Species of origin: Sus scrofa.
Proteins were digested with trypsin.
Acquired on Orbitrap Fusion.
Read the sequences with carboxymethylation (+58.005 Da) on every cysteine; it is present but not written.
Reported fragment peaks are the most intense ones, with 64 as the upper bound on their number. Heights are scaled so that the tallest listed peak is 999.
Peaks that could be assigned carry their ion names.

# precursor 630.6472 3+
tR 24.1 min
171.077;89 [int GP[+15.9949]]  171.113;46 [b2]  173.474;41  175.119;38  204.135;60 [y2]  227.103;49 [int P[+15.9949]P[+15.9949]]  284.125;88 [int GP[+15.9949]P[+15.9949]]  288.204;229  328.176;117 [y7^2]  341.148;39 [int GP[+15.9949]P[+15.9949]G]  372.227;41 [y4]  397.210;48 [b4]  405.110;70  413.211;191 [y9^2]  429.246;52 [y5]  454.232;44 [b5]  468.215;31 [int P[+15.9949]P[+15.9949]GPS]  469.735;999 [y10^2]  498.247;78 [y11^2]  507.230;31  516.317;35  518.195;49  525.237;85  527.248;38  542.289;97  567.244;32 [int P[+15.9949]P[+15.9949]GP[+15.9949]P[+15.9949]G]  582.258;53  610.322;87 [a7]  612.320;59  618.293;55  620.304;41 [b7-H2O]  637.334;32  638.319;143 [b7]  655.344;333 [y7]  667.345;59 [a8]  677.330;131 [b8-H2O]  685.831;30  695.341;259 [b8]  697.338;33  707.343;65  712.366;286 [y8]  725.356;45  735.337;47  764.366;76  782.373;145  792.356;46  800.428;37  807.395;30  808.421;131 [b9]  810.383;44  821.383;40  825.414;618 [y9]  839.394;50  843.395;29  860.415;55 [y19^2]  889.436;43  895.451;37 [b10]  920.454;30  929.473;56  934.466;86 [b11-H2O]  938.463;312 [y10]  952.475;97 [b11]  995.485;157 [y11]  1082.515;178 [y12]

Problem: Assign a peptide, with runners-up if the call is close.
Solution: IGP[+15.9949]P[+15.9949]GPSGISGP[+15.9949]P[+15.9949]GP[+15.9949]P[+15.9949]GPAGK
Certainty: 85%
Not ruled out: another sequence or form, probability 15%

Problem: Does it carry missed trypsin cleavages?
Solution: Count: 0.

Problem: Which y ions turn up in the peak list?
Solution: y2, y4, y5, y7, y8, y9, y10, y11, y12 and y19.